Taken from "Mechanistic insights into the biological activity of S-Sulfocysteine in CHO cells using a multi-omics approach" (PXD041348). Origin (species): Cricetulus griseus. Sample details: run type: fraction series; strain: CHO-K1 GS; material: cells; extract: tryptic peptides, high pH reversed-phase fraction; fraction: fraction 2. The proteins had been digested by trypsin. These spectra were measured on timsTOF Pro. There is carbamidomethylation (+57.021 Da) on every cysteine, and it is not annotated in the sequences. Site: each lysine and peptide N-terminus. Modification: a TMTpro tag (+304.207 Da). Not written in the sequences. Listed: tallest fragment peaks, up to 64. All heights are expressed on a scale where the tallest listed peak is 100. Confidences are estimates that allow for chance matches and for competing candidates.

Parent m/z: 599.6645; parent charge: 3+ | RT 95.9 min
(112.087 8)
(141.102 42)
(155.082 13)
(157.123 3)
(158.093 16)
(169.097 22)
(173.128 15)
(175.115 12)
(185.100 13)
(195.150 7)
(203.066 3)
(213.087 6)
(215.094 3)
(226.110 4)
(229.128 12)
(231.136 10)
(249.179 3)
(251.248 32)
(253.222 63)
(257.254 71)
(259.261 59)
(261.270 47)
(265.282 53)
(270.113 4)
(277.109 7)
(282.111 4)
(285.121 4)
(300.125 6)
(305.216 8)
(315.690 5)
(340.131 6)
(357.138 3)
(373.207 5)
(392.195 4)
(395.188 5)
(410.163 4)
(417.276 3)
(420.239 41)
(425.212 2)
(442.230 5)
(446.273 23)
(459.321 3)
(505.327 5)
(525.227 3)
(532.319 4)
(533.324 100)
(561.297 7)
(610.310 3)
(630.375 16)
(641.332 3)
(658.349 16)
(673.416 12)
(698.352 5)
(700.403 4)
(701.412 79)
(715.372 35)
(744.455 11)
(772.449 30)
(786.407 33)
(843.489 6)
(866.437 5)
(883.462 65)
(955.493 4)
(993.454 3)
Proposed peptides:
* DLPAAAAPAGPDSLAR [0.99]
Chemical formula: C72[13C]7H130N20[15N]2O25; Error: -2.0 ppm; Matched intensity: 56%; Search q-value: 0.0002; Source protein: 6-phosphogluconolactonase (Pgls, A0A3L7IEA9); Position in protein: 57-72; Species: Cricetulus griseus; Measured neutral mass: 1795.972 Da; Residues the ladder does not order: S13-R16
What each peak is: {"112.087": "imm R-NH3", "141.102": "internal-PA-CO", "155.082": "internal-GP", "158.093": "y1-NH3", "169.097": "internal-PA", "203.066": "internal-DS", "213.087": "internal-PD", "229.128": "y2-NH3", "357.138": "internal-GPDS", "420.239": "b1", "442.230": "y9++", "446.273": "y4", "505.327": "a2", "525.227": "internal-PAGPDS", "533.324": "b2", "561.297": "y5", "630.375": "b3", "658.349": "y6", "673.416": "a4", "701.412": "b4", "715.372": "y7", "744.455": "a5", "772.449": "b5", "786.407": "y8", "843.489": "b6", "866.437": "y9-NH3", "883.462": "y9"}